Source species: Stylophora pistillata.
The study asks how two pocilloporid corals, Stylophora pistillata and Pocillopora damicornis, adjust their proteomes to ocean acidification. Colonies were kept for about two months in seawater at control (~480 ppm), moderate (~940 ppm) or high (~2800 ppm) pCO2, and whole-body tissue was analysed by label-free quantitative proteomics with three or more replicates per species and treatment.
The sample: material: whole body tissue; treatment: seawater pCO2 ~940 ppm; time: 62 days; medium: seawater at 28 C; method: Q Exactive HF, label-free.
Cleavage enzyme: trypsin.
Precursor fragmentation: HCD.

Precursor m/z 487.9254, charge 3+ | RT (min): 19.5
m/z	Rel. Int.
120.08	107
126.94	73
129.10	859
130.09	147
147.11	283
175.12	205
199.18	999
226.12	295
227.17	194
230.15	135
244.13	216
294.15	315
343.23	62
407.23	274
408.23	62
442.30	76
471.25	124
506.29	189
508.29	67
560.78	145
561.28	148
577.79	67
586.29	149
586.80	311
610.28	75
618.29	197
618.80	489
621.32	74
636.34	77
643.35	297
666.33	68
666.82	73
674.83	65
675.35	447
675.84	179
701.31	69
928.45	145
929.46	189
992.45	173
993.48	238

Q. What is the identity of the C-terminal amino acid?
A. K, lysine.

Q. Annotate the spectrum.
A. y1 +K (147.11), y2 +M[Oxidation] (294.15), y3 +L (407.23), y4 +V (506.29), y5 +D (621.32), y8 +NEQ (992.45), y9²⁺ +K (560.78), y10²⁺ +D (618.29), y11²⁺ +L (674.83), b2 +IL (227.17), y1-H2O (129.10), y1-NH3 (130.09), y2-CH4SO (230.15), y3-CH4SO (343.23), y4-CH4SO (442.30), y10-CH4SO²⁺ (586.29), y11-NH3²⁺ (666.33), a2 (199.18), internal LDKN (471.25), y9²⁺ M+1 (561.28)

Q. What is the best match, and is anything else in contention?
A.
  ILDKNEQDVLM[Oxidation]K: 0.99

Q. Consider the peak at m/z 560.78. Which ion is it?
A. The peak at m/z 560.78 comes from y9²⁺, that is, the last 9 residues (KNEQDVLMK), charge 2+.